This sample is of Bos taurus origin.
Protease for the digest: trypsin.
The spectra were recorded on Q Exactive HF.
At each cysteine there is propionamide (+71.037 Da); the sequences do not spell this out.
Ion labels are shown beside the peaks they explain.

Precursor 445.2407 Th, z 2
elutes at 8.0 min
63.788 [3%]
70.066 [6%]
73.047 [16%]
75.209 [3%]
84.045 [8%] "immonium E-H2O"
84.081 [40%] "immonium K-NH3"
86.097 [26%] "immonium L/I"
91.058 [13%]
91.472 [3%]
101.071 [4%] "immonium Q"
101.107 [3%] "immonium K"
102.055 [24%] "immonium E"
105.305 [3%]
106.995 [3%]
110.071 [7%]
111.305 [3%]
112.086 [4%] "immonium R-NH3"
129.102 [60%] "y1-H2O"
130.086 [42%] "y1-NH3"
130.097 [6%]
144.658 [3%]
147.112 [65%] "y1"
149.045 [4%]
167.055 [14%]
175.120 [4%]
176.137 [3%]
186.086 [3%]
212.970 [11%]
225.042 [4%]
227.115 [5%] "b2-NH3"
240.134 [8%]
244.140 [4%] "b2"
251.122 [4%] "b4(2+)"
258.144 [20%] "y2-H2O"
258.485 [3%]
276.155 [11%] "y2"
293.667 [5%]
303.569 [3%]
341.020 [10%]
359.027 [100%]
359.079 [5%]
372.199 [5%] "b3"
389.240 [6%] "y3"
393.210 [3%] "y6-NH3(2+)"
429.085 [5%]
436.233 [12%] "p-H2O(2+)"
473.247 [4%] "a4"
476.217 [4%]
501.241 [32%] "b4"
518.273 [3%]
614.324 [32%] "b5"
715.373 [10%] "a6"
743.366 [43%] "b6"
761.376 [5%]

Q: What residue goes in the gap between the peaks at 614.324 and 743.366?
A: The gap amounts to 129.042; the matching residue is glutamate (E) at residue mass 129.043.

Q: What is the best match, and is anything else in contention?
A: SRQELEK
ID confidence: 99%